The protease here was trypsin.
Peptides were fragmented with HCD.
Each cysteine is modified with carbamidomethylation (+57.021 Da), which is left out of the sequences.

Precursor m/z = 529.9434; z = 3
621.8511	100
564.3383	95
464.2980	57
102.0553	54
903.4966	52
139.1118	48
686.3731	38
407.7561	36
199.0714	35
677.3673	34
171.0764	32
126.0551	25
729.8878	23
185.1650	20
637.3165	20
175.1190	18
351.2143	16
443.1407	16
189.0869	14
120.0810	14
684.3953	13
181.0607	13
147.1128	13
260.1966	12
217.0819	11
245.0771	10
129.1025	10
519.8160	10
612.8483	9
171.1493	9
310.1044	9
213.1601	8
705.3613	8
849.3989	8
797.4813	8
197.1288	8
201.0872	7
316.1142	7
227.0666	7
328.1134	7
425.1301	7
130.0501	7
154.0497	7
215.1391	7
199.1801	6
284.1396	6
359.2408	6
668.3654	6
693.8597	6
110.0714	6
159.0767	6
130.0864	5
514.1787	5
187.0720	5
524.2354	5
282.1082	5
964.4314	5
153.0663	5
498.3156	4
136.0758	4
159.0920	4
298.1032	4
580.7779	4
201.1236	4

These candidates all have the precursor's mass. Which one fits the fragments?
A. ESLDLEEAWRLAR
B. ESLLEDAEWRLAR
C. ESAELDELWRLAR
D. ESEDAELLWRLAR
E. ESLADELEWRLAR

Chosen: D (ESEDAELLWRLAR). Per candidate, the matched b and y ions number 6 for A, 6 for B, 7 for C, 10 for D and 6 for E.

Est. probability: 99%
Peak annotations:
a1+: 102.0553
int. DA-CO: 159.0767
Imm-W: 159.0920
y1+: 175.1190
int. DA: 187.0720
a2+: 189.0869
b2-H2O+: 199.0714
int. AE: 201.0872
b2+: 217.0819
int. ED-H2O: 227.0666
int. ED: 245.0771
int. EDA-H2O: 298.1032
int. EDA: 316.1142
b3-H2O+: 328.1134
y5++: 351.2143
y3+: 359.2408
y6++: 407.7561
b4-H2O+: 443.1407
y7++: 464.2980
y4-NH3+: 498.3156
b5-H2O+: 514.1787
y8-H2O++: 519.8160
y9++: 564.3383
y10-H2O++: 612.8483
y10++: 621.8511
y11-H2O++: 677.3673
y5-NH3+: 684.3953
y11++: 686.3731
y12++: 729.8878
y6-NH3+: 797.4813